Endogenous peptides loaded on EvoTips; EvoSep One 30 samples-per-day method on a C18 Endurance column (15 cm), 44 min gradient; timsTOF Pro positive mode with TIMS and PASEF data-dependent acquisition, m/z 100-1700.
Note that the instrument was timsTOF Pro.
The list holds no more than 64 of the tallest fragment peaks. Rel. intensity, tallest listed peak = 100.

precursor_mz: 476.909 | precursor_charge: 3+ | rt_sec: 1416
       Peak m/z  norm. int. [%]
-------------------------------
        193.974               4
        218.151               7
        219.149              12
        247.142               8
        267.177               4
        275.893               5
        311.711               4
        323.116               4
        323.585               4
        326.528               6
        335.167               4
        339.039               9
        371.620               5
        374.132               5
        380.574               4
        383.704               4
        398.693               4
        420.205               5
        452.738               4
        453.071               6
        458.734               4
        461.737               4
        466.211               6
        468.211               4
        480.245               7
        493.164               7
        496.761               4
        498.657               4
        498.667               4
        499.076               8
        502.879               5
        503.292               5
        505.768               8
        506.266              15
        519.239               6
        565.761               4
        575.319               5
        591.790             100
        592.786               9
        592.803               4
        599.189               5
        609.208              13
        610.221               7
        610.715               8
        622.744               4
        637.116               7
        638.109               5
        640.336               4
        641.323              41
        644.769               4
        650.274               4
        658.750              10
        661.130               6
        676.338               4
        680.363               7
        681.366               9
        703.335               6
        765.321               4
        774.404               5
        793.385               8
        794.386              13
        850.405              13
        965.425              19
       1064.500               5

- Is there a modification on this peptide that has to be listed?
  Modifications to report: none.

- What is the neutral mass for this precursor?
  By the relation M = (m/z − 1.00728) × 3, M is 1427.705 Da.

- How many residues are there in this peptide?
  13 residues in total.

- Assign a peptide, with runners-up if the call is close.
    FVGDSRSSIFDAK [0.99]

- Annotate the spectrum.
  218.151 y2; 219.149 a2; 247.142 b2; 480.245 y4; 496.761 y9-H2O++; 505.768 y9++; 575.319 y5-H2O; 591.790 y11++; 641.323 y12++; 680.363 y6

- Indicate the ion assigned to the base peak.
  What appears at m/z 591.790 is y11++, namely the last 11 residues (GDSRSSIFDAK), charge 2+.

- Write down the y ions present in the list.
  y2, y4, y6, y9, y11 and y12.

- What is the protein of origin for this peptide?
  Glyceraldehyde-3-phosphate dehydrogenase (A0A0D3AFP0, Brassica oleracea), residues 329 to 341; it is shared, with other genes numbering 21.

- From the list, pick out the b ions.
  b2.